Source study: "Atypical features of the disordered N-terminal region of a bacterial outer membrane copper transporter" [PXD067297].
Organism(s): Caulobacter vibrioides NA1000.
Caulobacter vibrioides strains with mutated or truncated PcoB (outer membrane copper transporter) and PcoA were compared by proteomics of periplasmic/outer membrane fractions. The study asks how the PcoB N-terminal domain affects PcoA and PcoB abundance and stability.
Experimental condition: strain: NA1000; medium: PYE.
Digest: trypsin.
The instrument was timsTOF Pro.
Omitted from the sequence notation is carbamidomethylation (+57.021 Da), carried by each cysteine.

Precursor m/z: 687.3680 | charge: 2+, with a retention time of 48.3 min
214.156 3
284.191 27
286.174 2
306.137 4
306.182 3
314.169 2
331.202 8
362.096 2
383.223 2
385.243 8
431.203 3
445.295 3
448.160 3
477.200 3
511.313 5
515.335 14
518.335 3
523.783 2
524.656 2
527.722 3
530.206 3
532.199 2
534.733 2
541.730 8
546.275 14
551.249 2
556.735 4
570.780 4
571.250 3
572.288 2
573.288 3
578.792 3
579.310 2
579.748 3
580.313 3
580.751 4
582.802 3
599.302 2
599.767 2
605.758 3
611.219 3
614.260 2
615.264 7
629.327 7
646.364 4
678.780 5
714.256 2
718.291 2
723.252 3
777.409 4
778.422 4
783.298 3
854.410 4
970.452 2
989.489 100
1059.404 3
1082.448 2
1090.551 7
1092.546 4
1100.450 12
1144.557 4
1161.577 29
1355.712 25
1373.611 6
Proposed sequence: VIATPDMMALVGR (very high)
PTMs: none
Explained intensity: 50%
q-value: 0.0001
Protein: Large ribosomal subunit protein uL1 (rplA, B8H0P3)
Residues: 112-124
Neutral mass: 1372.721 Da
Stretches of unproven order: V1-I2, P5-D6, A9-R13
What each peak is: 515.335 [y5] | 646.364 [y6] | 777.409 [y7] | 989.489 [y9] | 1090.551 [y10] | 1161.577 [y11] | 284.191 [b3] | 385.243 [b4] | 1144.557 [y11-17] | 572.288 [y11-18^2] | 629.327 [y12-17^2] | 579.310 [b6-18] | 286.174 [int(IAT)]